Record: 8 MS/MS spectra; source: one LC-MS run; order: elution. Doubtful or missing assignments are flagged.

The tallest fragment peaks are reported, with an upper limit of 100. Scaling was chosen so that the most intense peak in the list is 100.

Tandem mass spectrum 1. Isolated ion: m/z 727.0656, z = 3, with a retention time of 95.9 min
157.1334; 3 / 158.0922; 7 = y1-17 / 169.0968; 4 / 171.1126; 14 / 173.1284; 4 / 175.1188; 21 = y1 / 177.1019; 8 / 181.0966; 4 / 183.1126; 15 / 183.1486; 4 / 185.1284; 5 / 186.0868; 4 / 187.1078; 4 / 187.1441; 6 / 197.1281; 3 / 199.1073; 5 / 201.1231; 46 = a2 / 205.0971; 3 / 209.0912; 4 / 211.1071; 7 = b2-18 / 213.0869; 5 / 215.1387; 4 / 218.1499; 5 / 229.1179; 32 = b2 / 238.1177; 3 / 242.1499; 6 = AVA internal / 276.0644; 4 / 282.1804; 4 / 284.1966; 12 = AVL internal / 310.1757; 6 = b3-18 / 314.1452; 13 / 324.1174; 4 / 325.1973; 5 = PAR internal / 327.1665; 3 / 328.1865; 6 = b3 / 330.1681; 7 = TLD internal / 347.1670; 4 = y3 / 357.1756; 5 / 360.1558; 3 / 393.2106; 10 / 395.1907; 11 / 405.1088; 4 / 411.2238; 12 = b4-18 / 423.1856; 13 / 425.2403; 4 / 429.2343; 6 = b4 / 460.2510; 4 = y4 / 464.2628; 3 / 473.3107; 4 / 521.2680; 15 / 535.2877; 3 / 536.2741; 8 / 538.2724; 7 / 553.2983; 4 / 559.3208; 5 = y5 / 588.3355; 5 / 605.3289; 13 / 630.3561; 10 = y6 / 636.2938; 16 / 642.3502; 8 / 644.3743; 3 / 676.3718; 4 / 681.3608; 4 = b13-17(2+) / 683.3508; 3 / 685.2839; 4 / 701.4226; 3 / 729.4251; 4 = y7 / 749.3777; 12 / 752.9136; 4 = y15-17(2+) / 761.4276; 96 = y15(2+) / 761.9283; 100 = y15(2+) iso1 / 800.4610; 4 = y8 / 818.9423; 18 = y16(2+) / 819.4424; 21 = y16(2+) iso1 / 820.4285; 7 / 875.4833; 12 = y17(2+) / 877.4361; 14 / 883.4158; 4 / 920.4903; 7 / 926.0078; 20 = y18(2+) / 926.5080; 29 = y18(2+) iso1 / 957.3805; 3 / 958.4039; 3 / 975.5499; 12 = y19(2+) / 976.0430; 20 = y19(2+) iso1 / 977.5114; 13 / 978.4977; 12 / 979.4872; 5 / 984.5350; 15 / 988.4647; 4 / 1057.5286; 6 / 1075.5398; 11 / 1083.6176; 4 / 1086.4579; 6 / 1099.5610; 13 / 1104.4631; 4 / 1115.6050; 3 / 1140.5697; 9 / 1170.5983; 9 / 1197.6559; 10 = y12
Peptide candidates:
1. EVVTLDPARPTAQAVAVLGDR as its M+1 isotope - 99%
Backbone bonds with an ion: 13 of 20 | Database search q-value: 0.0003 | Species: Ruegeria pomeroyi | Precursor neutral mass: 2178.175 Da (M+1 peak) | Residues the ladder does not order: E1-V2, P7-R9, P10-Q13, G19-D20

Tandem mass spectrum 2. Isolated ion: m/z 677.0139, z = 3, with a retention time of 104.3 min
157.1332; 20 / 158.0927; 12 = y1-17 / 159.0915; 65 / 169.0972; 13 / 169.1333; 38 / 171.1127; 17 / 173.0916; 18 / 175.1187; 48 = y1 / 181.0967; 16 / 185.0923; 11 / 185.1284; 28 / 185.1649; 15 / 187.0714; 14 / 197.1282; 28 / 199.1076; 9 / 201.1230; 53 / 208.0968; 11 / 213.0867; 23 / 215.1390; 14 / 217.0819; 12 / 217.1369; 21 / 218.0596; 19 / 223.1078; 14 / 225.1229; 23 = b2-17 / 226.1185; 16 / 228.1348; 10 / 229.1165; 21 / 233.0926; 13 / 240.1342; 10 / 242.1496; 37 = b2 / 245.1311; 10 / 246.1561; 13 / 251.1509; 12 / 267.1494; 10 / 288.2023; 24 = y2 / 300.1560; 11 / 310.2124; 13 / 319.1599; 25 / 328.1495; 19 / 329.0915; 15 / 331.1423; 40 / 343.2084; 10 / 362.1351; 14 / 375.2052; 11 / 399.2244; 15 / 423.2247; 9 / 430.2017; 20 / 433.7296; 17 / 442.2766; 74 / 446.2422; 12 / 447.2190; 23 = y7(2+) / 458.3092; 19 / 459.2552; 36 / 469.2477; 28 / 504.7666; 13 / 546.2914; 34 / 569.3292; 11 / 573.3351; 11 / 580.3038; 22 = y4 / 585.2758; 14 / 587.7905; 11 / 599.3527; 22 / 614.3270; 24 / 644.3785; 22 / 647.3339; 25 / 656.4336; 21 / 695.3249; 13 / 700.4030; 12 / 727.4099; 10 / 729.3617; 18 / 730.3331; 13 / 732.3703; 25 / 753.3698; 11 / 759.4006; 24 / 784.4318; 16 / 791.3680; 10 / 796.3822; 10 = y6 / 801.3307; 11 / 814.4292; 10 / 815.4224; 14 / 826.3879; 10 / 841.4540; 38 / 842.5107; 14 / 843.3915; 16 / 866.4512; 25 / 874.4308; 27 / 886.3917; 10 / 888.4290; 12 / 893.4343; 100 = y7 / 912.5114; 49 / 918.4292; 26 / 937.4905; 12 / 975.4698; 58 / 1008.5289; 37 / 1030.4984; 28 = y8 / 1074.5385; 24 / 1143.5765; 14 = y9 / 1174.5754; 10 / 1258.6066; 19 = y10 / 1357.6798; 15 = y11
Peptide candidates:
1. LQC[+57.0215]GLVVDLHPTDYELR as its M+1 isotope - 99%
Backbone bonds with an ion: 10 of 16 | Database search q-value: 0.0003 | Species: Ruegeria pomeroyi | Precursor neutral mass: 2028.020 Da (M+1 peak) | Residues the ladder does not order: L1-Q2, C3-V6, T12-D13, Y14-E15

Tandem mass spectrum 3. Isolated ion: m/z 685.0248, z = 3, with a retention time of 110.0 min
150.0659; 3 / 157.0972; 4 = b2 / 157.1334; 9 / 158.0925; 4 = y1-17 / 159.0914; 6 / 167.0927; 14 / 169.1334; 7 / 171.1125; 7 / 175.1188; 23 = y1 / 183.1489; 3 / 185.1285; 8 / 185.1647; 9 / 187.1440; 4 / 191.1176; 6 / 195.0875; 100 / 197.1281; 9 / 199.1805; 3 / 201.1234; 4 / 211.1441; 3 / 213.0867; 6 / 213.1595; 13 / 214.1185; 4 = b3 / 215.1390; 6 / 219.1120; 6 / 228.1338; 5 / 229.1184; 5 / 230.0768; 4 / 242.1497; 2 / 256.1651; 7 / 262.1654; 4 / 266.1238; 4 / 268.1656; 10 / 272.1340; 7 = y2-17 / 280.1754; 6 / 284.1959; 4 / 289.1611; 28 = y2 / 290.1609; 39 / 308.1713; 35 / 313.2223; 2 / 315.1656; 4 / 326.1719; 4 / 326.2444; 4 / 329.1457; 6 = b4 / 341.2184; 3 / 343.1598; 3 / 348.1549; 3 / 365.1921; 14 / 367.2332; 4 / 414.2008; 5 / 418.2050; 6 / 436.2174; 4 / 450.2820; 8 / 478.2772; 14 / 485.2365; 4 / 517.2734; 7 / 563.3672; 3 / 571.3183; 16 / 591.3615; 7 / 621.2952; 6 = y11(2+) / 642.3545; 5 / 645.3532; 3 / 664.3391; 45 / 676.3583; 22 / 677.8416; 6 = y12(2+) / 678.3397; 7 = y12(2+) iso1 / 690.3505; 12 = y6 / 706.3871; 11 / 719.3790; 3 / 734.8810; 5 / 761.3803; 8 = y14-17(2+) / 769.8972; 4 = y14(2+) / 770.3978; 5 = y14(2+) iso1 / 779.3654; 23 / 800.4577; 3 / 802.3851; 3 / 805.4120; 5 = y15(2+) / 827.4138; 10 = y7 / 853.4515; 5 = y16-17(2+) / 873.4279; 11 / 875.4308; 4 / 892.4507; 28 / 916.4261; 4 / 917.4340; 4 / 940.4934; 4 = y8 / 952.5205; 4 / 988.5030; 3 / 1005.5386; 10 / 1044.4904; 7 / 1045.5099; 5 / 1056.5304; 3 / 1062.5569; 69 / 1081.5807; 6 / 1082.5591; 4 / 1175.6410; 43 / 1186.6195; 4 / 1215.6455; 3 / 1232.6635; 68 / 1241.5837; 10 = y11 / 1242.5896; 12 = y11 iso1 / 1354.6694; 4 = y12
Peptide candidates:
1. VGGDLAALLGEDLHSTNVNR as its M+2 isotope - 99%
Backbone bonds with an ion: 12 of 19 | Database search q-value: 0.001 | Species: Ruegeria pomeroyi | Precursor neutral mass: 2052.053 Da (M+2 peak) | Residues the ladder does not order: V1-G2, A7-L8, G10-D12, S15-V18

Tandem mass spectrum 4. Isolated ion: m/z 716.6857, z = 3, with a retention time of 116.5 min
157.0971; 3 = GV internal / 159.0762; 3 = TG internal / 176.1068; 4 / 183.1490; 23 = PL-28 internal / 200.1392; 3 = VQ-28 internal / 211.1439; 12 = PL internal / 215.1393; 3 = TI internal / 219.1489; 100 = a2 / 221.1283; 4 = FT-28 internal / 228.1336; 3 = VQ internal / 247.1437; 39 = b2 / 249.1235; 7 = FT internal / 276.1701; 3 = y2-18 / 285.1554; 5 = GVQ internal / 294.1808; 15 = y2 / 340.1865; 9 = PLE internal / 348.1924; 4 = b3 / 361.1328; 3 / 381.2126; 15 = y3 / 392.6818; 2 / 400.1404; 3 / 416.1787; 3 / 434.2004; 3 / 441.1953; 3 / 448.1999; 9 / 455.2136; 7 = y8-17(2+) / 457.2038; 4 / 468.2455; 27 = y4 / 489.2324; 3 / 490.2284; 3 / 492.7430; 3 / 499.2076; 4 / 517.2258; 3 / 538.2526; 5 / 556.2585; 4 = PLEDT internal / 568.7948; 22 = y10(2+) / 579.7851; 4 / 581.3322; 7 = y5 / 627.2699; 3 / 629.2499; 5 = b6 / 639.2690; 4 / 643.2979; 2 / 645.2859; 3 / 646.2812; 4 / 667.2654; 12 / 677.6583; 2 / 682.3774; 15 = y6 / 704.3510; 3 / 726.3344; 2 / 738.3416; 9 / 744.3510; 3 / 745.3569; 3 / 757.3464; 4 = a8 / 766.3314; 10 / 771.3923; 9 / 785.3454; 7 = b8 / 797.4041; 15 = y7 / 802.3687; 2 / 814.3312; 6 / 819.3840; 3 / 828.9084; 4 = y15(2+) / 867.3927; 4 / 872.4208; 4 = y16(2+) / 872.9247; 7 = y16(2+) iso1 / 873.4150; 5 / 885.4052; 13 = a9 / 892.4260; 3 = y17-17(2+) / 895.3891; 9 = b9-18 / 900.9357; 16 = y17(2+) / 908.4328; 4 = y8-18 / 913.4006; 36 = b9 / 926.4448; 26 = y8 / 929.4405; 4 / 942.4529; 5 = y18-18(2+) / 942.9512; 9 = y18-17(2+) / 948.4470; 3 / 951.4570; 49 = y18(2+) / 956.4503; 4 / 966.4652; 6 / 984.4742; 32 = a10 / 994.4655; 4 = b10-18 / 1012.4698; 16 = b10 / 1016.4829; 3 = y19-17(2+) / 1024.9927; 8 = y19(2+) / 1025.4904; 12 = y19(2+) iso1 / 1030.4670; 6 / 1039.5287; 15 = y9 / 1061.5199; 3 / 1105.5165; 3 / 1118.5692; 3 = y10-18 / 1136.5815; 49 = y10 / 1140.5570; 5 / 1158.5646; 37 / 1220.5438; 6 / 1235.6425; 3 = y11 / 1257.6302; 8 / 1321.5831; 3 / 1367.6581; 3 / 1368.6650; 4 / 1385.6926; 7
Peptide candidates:
1. VFTGSDGVQVPLEDTISSFK plus a sodium ion in place of a proton (+21.982 Da), site not determined - 90%
Species: Ruegeria pomeroyi | Precursor neutral mass: 2147.035 Da

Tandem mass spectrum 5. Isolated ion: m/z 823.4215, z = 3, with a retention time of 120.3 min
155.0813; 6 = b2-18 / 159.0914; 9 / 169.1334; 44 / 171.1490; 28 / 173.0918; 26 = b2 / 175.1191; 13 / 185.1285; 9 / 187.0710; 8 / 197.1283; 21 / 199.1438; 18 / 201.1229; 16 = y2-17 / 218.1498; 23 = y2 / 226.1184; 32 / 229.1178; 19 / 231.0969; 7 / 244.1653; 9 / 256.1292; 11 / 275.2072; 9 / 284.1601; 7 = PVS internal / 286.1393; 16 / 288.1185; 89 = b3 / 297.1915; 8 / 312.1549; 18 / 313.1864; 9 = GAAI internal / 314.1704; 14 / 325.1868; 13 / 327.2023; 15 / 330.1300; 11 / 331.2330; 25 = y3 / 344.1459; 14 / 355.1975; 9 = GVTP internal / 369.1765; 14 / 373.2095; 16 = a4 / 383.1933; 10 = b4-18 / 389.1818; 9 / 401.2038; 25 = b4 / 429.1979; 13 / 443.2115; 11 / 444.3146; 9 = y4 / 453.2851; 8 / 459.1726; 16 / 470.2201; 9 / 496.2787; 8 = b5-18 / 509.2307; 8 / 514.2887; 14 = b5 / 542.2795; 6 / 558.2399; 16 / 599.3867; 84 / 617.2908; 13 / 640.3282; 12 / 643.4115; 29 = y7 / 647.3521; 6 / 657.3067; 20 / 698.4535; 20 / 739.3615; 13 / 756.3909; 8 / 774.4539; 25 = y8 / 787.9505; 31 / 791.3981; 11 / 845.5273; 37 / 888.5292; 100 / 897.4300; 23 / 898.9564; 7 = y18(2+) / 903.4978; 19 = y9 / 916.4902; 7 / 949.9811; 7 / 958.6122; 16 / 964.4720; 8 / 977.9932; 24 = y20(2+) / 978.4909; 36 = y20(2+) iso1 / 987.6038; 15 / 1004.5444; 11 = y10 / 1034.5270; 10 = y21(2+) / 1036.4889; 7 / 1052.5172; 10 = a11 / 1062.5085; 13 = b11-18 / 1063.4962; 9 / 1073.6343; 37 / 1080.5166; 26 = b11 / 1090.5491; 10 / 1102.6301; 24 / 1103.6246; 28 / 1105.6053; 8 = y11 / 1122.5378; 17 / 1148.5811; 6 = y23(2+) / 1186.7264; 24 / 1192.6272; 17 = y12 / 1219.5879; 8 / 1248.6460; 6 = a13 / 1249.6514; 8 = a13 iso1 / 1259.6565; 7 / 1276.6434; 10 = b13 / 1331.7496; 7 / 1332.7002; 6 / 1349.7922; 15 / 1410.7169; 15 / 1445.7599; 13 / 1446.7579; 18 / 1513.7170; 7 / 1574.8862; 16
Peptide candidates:
1. TADLLGTEGVTPVSTTEMGAAILAK + a sodium ion in place of a proton (+21.982 Da) (site open) - 90%
Species: Ruegeria pomeroyi | Precursor neutral mass: 2467.243 Da

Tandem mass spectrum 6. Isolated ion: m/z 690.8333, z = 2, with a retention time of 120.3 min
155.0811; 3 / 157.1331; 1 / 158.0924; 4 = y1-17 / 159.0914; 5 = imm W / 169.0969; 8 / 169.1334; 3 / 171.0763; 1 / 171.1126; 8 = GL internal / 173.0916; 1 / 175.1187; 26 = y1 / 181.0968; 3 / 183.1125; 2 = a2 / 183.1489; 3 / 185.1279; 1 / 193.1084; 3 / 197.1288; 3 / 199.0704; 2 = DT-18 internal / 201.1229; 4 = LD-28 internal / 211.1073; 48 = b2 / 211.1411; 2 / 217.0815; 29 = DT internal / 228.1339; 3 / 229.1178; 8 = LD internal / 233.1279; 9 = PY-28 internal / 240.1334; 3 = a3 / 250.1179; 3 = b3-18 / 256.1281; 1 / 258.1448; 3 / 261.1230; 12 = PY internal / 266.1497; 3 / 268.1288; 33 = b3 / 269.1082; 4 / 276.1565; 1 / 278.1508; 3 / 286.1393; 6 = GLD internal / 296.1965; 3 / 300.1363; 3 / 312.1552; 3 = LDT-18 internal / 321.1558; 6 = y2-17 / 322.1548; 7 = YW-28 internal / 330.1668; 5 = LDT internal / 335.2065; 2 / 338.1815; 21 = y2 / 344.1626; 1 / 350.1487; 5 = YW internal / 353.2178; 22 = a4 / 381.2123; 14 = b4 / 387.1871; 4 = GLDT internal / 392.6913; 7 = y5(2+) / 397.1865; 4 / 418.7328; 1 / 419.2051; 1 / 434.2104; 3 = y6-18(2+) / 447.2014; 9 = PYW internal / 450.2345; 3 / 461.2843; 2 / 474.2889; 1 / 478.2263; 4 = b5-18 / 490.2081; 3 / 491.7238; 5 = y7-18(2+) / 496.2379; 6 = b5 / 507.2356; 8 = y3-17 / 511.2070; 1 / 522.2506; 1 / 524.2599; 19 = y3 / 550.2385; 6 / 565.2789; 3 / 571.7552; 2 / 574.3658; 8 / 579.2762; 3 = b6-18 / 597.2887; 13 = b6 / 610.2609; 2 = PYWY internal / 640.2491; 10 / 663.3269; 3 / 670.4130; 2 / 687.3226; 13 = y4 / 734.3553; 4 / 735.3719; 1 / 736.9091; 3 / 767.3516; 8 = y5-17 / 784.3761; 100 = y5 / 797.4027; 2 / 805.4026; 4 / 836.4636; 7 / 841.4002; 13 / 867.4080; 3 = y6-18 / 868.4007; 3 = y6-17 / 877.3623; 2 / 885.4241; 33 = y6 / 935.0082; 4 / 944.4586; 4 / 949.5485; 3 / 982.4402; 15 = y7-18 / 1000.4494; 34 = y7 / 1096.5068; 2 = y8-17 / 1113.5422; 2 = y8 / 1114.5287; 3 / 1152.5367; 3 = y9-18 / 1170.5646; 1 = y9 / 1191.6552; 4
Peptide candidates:
1. IN[-17.0265]GLDTPYWYR - 75%
Precursor neutral mass: 1379.652 Da

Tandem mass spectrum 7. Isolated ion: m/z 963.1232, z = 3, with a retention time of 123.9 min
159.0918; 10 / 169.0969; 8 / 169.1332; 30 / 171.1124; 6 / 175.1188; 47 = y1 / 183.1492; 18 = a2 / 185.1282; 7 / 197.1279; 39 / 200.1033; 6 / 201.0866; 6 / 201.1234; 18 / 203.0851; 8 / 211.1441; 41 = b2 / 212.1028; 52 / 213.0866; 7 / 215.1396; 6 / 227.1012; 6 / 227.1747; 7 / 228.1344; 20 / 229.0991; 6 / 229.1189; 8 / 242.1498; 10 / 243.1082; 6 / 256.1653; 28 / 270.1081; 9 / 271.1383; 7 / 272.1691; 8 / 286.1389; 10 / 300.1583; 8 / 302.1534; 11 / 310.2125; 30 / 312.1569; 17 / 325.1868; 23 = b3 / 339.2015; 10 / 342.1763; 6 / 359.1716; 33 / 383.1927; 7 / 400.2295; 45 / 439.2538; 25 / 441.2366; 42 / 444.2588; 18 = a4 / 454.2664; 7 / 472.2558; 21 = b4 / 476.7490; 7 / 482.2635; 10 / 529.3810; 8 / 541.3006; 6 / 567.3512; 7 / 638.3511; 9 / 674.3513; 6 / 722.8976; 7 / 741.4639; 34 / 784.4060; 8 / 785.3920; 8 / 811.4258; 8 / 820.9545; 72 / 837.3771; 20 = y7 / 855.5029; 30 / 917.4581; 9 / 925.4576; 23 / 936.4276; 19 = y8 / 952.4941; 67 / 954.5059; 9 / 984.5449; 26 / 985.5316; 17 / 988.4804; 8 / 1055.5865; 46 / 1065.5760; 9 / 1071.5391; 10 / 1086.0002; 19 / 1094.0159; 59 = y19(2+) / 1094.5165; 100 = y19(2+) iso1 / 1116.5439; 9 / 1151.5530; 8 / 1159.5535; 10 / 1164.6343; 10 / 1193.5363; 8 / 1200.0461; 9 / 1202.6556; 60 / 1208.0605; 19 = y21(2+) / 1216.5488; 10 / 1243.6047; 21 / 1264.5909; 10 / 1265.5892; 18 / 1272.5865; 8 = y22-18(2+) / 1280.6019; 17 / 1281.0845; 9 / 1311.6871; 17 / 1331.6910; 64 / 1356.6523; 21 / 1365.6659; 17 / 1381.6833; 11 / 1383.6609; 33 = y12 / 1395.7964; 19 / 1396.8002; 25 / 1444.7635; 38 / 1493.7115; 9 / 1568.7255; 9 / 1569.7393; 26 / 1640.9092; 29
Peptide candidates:
1. IPNFPMPPLMNNHGNYIVSMANVC[+57.0215]R as its M+1 isotope - 85%
Backbone bonds with an ion: 8 of 24 | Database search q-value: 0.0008 | Species: Ruegeria pomeroyi | Precursor neutral mass: 2886.348 Da (M+1 peak) | Residues the ladder does not order: I1-P2, P5-M6, P7-H13, G14-I17, S19-C24

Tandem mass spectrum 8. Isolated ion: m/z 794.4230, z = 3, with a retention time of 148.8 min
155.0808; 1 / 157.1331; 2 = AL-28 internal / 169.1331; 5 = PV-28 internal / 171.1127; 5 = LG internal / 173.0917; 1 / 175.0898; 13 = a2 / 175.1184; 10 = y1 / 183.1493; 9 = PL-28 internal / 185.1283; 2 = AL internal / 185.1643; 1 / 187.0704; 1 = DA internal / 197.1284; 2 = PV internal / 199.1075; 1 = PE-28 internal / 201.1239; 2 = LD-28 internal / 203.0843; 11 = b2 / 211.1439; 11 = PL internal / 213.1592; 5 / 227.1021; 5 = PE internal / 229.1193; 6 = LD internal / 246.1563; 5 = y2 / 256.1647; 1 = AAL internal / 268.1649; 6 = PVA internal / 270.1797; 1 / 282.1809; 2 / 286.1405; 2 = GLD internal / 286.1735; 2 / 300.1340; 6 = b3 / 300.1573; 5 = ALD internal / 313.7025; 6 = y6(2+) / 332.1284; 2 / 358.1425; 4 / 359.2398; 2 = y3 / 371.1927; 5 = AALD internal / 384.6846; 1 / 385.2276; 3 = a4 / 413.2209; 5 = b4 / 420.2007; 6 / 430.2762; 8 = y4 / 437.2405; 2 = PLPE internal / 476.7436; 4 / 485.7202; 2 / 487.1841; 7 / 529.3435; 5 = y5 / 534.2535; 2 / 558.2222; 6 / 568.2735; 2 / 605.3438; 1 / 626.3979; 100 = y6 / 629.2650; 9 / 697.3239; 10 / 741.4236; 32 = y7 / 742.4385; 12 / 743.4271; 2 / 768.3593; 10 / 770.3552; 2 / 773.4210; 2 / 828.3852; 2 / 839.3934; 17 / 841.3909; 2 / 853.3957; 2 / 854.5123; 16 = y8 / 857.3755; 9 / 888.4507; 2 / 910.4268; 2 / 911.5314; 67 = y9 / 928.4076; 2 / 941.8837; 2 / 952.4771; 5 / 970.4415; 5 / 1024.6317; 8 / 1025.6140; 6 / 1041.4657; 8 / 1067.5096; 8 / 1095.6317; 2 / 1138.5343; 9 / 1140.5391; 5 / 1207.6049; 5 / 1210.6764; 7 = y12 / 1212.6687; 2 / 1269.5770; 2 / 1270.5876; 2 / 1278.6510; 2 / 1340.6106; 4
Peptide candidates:
1. AMPLPEM[+15.9949]EAALDALGLDPVALAR as its M+1 isotope - 90%
Backbone bonds with an ion: 13 of 22 | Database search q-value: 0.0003 | Species: Ruegeria pomeroyi | Precursor neutral mass: 2380.247 Da (M+1 peak) | Residues the ladder does not order: A1-M2, P5-L11, D12-L14

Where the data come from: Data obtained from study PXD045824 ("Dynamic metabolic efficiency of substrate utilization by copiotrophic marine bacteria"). The study covers Alteromonas macleodii and Ruegeria pomeroyi DSS-3. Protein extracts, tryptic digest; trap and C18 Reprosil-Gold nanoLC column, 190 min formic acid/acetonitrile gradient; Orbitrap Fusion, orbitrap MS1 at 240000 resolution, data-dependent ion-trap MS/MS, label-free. Experimental condition: strain: DSS-3; material: cells; medium: acetate. Proteolytic enzyme: trypsin. MS/MS acquired on Orbitrap Fusion.